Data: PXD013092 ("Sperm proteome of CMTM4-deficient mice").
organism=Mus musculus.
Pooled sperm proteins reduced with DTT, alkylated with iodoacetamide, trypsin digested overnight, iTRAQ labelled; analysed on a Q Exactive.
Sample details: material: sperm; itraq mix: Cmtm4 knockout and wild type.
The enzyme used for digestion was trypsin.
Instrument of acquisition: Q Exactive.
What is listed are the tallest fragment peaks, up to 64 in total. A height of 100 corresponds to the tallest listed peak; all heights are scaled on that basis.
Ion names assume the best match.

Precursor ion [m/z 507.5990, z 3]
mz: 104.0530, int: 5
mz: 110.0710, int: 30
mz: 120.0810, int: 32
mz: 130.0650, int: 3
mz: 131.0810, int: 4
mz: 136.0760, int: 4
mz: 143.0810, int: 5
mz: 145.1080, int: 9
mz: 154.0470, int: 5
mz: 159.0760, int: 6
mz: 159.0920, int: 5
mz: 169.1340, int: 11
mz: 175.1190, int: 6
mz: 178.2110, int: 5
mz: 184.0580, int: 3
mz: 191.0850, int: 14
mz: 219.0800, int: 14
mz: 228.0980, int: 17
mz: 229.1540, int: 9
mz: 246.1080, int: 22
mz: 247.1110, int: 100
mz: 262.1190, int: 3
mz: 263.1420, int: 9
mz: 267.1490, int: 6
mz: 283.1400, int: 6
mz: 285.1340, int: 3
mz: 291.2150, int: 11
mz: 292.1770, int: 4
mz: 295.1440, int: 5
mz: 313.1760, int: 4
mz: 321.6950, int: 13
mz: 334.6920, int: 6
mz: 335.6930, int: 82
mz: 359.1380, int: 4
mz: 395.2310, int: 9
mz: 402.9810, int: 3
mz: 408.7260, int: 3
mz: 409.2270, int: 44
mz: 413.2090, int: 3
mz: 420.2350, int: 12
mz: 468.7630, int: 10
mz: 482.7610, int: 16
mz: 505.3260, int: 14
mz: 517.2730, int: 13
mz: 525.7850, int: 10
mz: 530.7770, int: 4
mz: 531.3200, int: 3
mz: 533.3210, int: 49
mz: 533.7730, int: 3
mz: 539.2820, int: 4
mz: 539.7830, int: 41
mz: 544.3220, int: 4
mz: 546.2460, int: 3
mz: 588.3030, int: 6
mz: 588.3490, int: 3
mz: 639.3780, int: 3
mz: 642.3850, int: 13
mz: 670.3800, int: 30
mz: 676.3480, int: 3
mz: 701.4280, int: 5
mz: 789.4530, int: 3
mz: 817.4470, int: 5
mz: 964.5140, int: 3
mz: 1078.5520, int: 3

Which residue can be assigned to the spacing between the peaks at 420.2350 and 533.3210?
The interval measures 113.0860 and matches leucine or isoleucine (L/I), residue mass 113.0841.

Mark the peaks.
y2	247.1110
b5^2	335.6930
b4	533.3210
b6^2	409.2270
b8^2	539.7830
F immonium	120.0810
H immonium	110.0710
b5	670.3800
b7^2	482.7610
a4	505.3260
a5	642.3850
b3	420.2350
tag ion	145.1080
b9^2	588.3030
int(FF-CO)	267.1490
M immonium	104.0530
int(FF)	295.1440
b6	817.4470
b1	292.1770
b8-H2O^2	530.7770
b8	1078.5520
int(HF)	285.1340
a6	789.4530
int(FN)	262.1190
b7	964.5140
int(HFFN)	546.2460

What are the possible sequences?
* (itraq4)-FAGLHFFNPVPM	0.99

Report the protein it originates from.
Hydroxyacyl-coenzyme A dehydrogenase, mitochondrial (Hadh, Q61425), residues 166 to 177.

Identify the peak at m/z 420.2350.
The peak at m/z 420.2350 comes from b3, that is, the first 3 residues (FAG), charge 1+.

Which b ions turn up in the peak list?
b1, b3, b4, b5, b6, b7, b8 and b9.